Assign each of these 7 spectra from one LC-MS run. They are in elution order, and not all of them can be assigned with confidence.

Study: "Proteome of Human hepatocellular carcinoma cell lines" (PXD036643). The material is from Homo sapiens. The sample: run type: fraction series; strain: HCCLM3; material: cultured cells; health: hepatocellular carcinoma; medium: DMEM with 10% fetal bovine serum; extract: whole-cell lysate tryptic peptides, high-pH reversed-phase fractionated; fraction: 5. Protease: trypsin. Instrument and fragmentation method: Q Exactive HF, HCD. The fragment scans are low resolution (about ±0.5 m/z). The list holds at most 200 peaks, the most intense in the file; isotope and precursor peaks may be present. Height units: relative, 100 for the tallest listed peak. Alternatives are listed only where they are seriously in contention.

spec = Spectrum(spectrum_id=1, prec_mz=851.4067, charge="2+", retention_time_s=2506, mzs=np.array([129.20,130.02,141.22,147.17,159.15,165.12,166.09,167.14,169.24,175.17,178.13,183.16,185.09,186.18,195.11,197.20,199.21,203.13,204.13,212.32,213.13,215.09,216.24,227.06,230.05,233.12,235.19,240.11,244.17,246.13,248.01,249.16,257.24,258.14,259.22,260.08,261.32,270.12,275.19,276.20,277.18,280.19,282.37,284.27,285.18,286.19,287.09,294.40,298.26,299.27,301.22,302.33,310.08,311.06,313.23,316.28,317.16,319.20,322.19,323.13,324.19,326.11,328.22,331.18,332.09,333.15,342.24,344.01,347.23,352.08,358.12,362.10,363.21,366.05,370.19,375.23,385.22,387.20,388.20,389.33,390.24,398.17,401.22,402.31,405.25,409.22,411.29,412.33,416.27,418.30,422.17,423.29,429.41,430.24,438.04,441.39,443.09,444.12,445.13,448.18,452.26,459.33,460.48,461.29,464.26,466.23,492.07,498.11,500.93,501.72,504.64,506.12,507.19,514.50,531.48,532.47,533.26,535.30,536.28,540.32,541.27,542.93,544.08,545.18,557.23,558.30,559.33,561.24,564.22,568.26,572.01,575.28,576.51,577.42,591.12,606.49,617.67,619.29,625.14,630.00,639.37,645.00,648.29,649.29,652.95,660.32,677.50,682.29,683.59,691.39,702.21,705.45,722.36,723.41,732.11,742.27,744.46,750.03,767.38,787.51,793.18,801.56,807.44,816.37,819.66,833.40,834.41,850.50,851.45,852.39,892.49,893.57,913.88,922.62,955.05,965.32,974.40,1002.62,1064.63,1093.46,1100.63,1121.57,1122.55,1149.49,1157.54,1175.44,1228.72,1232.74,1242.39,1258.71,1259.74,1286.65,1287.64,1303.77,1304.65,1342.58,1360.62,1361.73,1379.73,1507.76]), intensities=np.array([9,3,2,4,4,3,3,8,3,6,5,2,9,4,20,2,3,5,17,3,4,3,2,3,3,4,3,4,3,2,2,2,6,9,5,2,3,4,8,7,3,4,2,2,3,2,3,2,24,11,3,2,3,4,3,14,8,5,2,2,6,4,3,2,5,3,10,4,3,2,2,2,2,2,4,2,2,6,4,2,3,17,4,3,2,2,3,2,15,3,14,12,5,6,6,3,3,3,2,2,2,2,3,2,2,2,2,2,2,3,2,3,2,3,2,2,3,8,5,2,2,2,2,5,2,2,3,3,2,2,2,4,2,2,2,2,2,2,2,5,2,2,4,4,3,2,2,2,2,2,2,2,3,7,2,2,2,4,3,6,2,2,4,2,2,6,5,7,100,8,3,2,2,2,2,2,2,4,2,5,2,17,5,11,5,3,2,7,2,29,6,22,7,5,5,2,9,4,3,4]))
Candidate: none found

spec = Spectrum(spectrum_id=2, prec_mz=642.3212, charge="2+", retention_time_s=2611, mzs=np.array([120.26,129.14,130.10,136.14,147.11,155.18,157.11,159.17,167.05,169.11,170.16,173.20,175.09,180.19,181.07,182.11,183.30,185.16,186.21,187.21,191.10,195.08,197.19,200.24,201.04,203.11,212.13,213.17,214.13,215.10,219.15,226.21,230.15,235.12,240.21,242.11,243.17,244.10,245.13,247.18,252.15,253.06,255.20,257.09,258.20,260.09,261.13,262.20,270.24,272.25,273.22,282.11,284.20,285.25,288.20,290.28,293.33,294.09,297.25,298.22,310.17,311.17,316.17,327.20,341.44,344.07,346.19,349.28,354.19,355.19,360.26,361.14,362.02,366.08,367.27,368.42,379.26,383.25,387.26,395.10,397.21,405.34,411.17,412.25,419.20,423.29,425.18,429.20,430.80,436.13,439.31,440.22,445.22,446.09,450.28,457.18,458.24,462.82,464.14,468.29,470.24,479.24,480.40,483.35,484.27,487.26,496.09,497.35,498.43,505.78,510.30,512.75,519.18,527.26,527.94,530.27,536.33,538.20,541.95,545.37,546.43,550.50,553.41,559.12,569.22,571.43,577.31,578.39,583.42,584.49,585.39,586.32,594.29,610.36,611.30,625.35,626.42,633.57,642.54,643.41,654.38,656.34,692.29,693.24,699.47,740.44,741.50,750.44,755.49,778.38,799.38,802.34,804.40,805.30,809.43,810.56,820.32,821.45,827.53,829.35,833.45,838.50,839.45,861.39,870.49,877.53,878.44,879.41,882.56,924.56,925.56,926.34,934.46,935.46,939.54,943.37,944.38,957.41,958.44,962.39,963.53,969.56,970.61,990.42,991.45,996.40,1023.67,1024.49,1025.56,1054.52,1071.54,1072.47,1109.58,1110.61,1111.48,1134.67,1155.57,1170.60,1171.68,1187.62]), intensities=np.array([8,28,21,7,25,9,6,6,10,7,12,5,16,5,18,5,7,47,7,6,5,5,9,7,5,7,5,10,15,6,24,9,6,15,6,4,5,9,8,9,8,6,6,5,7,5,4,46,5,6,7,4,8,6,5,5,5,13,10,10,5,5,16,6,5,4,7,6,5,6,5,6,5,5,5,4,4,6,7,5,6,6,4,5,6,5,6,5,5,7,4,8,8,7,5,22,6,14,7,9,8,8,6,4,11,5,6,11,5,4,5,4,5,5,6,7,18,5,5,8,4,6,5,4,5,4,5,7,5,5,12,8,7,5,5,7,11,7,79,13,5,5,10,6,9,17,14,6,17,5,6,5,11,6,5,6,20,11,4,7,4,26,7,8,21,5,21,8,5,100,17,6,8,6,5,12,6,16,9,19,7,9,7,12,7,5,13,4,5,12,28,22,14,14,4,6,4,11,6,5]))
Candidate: LVNHFVEEFK with a sodium ion in place of a proton (+21.982 Da) (unlocalised)
Reliability: probable, 90%
Peaks accounted for:
y(1)	147.11
y(2)	294.09
y(3)	445.22
y(6)	820.32
y(7)	957.41
y(7) 2+	479.24
y(8)	1071.54
y(8) 2+	536.33
y(9)	1170.60
b(2)	213.17
b(3)	327.20
b(8)	990.42
y(1)-H2O	129.14
b(3)-NH3	310.17
b(5)-NH3	594.29
b(6)-H2O	692.29
a(2)	185.16
b(6)-H2O 13C	693.24
y(7) 13C	958.44
b(8) 13C	991.45
y(8) 13C	1072.47
y(9) 13C	1171.68

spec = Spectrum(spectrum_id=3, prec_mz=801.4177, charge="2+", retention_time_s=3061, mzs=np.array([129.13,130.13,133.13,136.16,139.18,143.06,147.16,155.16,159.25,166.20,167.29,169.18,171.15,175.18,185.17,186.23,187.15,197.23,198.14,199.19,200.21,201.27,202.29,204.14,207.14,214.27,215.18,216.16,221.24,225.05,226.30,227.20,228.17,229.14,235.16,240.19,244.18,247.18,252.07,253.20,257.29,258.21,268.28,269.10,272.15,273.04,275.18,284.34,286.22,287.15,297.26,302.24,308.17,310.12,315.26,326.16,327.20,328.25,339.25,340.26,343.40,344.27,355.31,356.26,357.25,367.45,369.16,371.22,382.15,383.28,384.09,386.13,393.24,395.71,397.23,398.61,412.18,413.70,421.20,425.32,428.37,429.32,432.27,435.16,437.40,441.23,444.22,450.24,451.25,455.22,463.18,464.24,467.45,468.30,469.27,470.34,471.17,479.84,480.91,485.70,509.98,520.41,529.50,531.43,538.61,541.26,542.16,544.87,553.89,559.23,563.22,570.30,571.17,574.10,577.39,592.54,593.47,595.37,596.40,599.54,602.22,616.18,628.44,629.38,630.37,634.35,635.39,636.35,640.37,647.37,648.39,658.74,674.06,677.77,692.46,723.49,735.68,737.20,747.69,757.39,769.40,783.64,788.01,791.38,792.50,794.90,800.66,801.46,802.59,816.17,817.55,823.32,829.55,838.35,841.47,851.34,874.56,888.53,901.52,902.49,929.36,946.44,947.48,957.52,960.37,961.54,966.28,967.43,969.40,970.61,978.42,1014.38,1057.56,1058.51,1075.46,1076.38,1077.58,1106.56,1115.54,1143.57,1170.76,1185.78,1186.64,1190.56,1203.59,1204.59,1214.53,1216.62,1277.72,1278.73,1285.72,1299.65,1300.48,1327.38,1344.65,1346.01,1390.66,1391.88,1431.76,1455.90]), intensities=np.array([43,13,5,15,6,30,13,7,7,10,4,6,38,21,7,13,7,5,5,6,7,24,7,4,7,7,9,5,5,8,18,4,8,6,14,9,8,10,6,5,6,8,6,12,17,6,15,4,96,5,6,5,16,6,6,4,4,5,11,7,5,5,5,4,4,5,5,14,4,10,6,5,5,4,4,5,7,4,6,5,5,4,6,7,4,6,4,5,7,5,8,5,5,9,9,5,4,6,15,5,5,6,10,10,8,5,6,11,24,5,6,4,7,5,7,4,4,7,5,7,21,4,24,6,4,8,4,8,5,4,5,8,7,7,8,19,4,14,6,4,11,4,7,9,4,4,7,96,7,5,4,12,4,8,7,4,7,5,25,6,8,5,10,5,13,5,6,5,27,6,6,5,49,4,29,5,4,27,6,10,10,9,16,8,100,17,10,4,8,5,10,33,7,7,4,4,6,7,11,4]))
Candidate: AVDIPHMDIEALKK with a sodium ion in place of a proton (+21.982 Da); the site is not settled
Reliability: probable, 90%
Peaks accounted for:
y(1)	147.16
y(2)	275.18
y(8)	969.40
y(9)	1106.56
y(9) 2+	553.89
y(10)	1203.59
y(10) 2+	602.22
y(12)	1431.76
b(2)	171.15
b(3)	286.22
b(8)	901.52
b(10)	1143.57
b(11)	1214.53
y(1)-H2O	129.13
a(2)	143.06
a(5)	468.30
a(3) or y(2)-NH3	258.21
a(4) or y(3)-NH3	371.22
y(10)-NH3 or a(11)	1186.64
y(11)-NH3 or a(12)	1299.65
b(8) 13C	902.49
y(10) 13C	1204.59

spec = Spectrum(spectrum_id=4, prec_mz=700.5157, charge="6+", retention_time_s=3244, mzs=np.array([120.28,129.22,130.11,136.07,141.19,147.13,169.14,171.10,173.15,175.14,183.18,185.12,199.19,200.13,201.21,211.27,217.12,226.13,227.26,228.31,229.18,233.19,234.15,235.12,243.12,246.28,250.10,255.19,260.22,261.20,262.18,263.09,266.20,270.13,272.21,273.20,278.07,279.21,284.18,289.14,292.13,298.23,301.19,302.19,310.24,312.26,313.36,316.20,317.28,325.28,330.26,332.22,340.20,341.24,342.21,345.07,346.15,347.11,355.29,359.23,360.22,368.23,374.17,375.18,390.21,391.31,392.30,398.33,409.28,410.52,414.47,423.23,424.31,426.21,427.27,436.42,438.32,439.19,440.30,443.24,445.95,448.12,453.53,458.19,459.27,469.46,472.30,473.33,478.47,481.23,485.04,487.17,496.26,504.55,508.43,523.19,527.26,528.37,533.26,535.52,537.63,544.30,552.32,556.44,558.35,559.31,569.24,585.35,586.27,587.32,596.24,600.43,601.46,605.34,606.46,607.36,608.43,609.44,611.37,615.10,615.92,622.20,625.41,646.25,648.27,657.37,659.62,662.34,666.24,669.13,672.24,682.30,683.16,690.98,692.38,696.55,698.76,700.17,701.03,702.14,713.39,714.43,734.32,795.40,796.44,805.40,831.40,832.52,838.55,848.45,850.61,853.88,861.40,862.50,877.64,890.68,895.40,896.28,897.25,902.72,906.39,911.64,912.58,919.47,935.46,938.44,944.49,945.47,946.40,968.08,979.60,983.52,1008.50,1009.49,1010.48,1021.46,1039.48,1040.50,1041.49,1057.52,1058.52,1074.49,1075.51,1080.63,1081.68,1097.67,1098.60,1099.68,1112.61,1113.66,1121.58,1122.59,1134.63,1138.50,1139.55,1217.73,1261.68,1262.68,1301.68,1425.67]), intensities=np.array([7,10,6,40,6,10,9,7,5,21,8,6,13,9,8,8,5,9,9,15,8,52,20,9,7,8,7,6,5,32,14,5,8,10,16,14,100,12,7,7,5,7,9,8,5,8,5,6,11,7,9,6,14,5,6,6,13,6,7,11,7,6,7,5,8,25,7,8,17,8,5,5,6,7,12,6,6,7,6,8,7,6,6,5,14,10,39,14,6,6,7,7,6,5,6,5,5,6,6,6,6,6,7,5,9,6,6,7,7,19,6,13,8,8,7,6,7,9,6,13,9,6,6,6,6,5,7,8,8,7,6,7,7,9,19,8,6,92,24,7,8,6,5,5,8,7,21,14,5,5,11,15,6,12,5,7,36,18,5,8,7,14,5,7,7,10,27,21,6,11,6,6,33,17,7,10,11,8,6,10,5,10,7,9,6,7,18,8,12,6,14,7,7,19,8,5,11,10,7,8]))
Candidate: HKPELSPTPQNVQTDDTLNFLDTC[Carbamidomethyl]DLHTEHIKPSLR isolated at M+1
Reliability: probable, 90%
Could also be: HKPELSPTPQN[Deamidated]VQTDDTLNFLDTC[Carbamidomethyl]DLHTEHIKPSLR [outside chance, 5%]
The 1 Da shift has two readings: isotope or deamidation.
Calculated mass: 4196.0597 Da
Peaks accounted for for the leading candidate:
y(1)	175.14
y(4)	472.30
y(5)	600.43
y(6)	713.39
y(7)	850.61
y(8)	979.60
y(9)	1080.63
y(10)	1217.73
y(10) 2+	609.44
y(15) 2+	911.64
y(16) 2+	968.08
b(2)	266.20
b(5)	605.34
b(6)	692.38
b(10) 2+	558.35
y(2)-H2O	270.13
b(3)-NH3	346.15
b(5)-H2O	587.32
a(8)	862.50
y(18) 2+ or b(10)-NH3	1098.60
y(4) 13C	473.33
y(9) 13C	1081.68

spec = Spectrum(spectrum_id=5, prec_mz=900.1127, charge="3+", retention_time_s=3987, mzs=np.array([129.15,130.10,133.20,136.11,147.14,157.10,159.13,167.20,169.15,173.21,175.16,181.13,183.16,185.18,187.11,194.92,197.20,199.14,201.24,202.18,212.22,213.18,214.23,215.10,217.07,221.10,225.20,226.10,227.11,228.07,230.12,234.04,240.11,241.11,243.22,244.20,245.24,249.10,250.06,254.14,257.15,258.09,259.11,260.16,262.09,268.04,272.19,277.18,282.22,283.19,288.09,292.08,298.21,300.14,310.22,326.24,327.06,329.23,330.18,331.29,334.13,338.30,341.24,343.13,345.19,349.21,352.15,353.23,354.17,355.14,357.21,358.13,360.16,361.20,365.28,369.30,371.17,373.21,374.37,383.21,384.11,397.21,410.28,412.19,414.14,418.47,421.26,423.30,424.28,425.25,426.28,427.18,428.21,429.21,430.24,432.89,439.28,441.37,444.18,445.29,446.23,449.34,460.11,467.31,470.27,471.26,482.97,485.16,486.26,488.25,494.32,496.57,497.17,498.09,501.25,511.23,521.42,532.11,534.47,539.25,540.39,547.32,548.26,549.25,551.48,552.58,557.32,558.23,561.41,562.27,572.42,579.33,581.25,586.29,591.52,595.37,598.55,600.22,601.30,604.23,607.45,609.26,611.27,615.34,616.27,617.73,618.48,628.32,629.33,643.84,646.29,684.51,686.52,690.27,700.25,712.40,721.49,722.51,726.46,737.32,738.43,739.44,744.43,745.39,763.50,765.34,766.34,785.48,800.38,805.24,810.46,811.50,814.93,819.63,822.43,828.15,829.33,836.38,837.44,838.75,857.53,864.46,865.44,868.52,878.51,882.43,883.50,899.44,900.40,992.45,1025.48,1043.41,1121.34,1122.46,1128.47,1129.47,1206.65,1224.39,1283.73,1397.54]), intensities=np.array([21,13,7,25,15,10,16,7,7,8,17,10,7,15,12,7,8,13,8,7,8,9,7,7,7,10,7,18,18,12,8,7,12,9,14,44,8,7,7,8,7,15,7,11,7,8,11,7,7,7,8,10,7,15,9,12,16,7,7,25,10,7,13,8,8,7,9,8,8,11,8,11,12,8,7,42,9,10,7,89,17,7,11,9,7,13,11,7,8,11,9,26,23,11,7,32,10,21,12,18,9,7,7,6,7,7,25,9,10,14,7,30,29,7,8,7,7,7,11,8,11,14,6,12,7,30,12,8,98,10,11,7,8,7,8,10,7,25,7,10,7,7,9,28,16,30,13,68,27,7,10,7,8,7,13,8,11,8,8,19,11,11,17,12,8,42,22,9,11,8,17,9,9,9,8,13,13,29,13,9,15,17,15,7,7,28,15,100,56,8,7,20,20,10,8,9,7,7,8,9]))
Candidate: RPESSAHVQELYQEWLEGINSPK isolated at M+1
Reliability: secure, 99%
Calculated mass: 2696.3194 Da
Peaks accounted for:
y(1)	147.14
y(2)	244.20
y(3)	331.29
y(4)	445.29
y(6)	615.34
y(7)	744.43
y(8)	857.53
b(2)	254.14
b(3)	383.21
b(4)	470.27
b(5)	557.32
b(6)	628.32
b(7)	765.34
b(8)	864.46
b(8) 2+	432.89
b(9)	992.45
b(9) 2+	496.57
b(10) 2+	561.41
b(11) 2+	617.73
b(13) 2+	763.50
b(14) 2+	828.15
b(14) 3+	552.58
b(5)-H2O	539.25
b(6)-NH3	611.27
a(1) or y(1)-H2O	129.15
imm. Y	136.11
imm. W	159.13
b(3) 13C	384.11
b(6) 13C	629.33
b(7) 13C	766.34

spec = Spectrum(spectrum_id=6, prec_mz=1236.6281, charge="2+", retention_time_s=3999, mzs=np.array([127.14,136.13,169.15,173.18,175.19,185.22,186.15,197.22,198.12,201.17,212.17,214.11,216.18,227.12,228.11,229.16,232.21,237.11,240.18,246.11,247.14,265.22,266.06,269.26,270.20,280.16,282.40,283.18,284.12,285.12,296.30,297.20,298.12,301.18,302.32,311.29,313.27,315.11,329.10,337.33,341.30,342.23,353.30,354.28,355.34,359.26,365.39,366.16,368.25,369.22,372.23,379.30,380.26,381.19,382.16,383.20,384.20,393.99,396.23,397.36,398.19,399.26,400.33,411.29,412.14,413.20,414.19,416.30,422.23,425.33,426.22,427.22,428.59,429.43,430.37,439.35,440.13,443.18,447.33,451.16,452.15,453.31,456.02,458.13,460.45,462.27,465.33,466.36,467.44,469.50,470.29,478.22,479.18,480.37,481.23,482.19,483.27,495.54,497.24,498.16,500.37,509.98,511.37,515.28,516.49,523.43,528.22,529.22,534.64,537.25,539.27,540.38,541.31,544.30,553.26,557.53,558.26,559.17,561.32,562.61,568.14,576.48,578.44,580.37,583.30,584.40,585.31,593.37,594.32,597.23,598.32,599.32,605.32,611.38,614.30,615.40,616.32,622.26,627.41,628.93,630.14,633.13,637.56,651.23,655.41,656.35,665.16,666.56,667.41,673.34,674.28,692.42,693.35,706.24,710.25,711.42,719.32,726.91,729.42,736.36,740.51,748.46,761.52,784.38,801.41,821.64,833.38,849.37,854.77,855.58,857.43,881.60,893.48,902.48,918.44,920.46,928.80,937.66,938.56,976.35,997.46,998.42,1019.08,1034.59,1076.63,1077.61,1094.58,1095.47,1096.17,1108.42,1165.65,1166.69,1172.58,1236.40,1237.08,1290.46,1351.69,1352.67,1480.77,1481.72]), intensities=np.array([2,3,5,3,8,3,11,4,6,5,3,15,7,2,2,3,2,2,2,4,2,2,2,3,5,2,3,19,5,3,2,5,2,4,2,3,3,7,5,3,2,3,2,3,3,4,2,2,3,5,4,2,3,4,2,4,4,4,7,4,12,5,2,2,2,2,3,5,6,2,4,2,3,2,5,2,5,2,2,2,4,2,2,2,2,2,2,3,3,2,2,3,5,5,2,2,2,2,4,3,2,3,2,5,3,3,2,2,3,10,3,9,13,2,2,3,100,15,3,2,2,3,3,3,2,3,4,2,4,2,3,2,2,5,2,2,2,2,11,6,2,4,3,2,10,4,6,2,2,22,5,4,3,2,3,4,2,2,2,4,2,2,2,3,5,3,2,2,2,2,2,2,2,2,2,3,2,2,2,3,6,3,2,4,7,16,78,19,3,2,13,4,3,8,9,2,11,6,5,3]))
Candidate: NVSINTVTYEWAPPVQN[Deamidated]QALAR
Reliability: probable, 90%
Could also be: NVSINTVTYEWAPPVQNQ[Deamidated]ALAR [outside chance, 10%]
These differ only in where the modification sits.
Calculated mass: 2471.2445 Da
Precursor error: -1.1 ppm
Peaks accounted for for the leading candidate:
y(1)	175.19
y(2)	246.11
y(3)	359.26
y(5)	558.26
y(6)	673.34
y(9)	997.46
y(10)	1094.58
y(11)	1165.65
y(12)	1351.69
y(13)	1480.77
b(2)	214.11
b(3)	301.18
b(4)	414.19
b(5)	528.22
y(2)-H2O	228.11
y(2)-NH3	229.16
y(3)-NH3	342.23
y(4)-NH3	413.20
y(5)-H2O	540.38
y(5)-NH3	541.31
y(6)-H2O	655.41
y(7)-NH3	784.38
b(3)-H2O	283.18
b(4)-H2O	396.23
b(6)-H2O	611.38
b(7)-NH3	711.42
a(2)	186.15
y(10)-NH3 or y(19)-H2O 2+	1077.61
imm. Y	136.13
y(5) 13C	559.17
y(6) 13C	674.28
y(9) 13C	998.42
y(10) 13C	1095.47
y(11) 13C	1166.69
y(12) 13C	1352.67
y(13) 13C	1481.72

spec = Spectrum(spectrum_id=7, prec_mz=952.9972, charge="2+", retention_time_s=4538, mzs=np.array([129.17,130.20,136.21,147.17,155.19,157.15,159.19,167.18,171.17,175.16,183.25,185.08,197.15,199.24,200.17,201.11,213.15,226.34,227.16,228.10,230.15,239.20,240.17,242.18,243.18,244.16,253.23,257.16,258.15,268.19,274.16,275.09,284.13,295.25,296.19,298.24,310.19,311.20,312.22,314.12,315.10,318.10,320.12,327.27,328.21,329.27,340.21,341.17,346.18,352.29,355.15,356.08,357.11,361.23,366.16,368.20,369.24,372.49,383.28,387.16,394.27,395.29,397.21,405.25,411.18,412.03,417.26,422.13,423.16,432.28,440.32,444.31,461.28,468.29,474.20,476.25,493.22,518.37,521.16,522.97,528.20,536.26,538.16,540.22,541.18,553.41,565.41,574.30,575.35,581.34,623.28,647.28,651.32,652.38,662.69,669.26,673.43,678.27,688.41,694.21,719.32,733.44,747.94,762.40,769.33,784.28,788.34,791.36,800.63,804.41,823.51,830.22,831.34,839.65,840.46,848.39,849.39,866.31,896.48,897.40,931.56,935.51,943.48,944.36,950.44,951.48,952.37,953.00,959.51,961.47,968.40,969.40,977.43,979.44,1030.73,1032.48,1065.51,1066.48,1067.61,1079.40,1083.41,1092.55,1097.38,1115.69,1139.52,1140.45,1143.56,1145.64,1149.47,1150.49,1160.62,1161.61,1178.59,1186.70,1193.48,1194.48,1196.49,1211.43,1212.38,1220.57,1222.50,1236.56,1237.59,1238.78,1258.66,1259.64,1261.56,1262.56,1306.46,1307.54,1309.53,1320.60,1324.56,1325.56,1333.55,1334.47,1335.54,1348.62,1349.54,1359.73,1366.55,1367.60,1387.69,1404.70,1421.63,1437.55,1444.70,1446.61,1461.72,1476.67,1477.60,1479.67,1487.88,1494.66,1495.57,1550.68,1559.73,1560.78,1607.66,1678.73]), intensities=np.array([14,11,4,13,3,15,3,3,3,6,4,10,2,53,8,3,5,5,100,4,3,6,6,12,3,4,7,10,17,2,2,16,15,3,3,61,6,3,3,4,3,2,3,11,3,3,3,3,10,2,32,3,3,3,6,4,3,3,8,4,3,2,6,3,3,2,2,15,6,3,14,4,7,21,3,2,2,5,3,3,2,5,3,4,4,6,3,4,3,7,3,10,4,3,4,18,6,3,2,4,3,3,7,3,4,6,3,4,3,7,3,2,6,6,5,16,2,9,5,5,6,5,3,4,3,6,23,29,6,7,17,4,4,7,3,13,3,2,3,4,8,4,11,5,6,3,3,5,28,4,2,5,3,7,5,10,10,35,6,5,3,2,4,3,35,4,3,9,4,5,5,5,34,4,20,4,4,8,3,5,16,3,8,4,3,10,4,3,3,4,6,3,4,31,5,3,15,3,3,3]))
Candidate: ILAIGLINEALDEGDAQK and a sodium ion in place of a proton (+21.982 Da), position not fixed by the fragments
Reliability: probable, 90%
Peaks accounted for:
y(1)	147.17
y(2)	275.09
y(3)	346.18
y(4)	461.28
y(6)	647.28
y(7)	784.28
y(8)	897.40
y(9)	968.40
y(10)	1097.38
y(11)	1211.43
y(12)	1324.56
y(13)	1437.55
y(14)	1494.66
y(15)	1607.66
y(16)	1678.73
b(2)	227.16
b(3)	298.24
b(4)	411.18
b(5)	468.29
b(6)	581.34
b(12)	1258.66
b(13)	1387.69
b(14)	1444.70
b(15)	1559.73
y(2)-H2O	257.16
y(2)-NH3	258.15
y(10)-H2O	1079.40
y(11)-H2O	1193.48
y(11)-NH3	1194.48
y(12)-NH3	1307.54
y(14)-H2O	1476.67
y(14)-NH3	1477.60
a(2)	199.24
a(4)	383.28
a(5)	440.32
a(6)	553.41
y(9) 13C	969.40
y(11) 13C	1212.38
b(12) 13C	1259.64
y(12) 13C	1325.56
y(14) 13C	1495.57
b(15) 13C	1560.78